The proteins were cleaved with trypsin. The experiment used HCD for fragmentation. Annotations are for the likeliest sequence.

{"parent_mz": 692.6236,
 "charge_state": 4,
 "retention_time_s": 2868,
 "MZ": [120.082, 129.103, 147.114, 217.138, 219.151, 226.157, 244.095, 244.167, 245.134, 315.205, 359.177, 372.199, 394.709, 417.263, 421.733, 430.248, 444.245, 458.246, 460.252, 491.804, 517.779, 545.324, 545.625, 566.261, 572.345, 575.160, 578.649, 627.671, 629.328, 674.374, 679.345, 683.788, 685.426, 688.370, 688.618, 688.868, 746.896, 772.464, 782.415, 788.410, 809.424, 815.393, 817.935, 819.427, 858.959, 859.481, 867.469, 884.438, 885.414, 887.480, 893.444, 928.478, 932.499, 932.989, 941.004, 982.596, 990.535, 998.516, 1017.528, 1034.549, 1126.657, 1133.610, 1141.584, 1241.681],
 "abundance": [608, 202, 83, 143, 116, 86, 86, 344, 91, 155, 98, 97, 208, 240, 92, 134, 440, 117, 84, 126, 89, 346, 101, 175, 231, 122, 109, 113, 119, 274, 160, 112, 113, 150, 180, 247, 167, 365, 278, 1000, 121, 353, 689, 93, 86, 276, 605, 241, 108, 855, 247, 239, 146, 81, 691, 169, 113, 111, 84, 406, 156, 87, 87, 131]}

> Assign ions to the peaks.
y1 147.11, y2 244.17, y3 315.21, y4 444.25, y5 572.35, y6 685.43, y7 772.46, y9 982.60, y9++ 491.80, y11 1126.66, y12 1241.68, y13+++ 460.25, y14++ 746.90, y15++ 782.42, y16++ 817.94, y16+++ 545.63, y17++ 867.47, y17+++ 578.65, y18++ 941.00, y18+++ 627.67, y19++ 990.54, b3 417.26, b4 545.32, b6 788.41, b6++ 394.71, b7 887.48, b8 1034.55, b8++ 517.78, b9 1133.61, b16++ 893.44, b18++ 998.52, y1-H2O 129.10, y2-H2O 226.16, y16-NH3++ 809.42, y17-NH3++ 858.96, b8-NH3 1017.53, b16-H2O++ 884.44, a7 859.48, prec-NH3++++ 688.37, int EN 244.10, immonium F 120.08, prec-NH3++++ isotope 688.62, prec-NH3++++ 2nd isotope 688.87

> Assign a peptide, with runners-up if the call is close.
RFIQENVFVAANHN[Deamidated]GSPLSIKEAPK
Conf.: almost certain, 98%

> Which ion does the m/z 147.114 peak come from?
m/z 147.114 is y1: the last residue (K), charge 1+.

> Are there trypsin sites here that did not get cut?
Number missed: 2, directly after R1 and K21.

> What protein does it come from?
Uridine 5'-monophosphate synthase (UMPS, P11172), residues 199 to 223.

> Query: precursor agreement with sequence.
+7.2 ppm, based on a calculated m/z of 692.6186.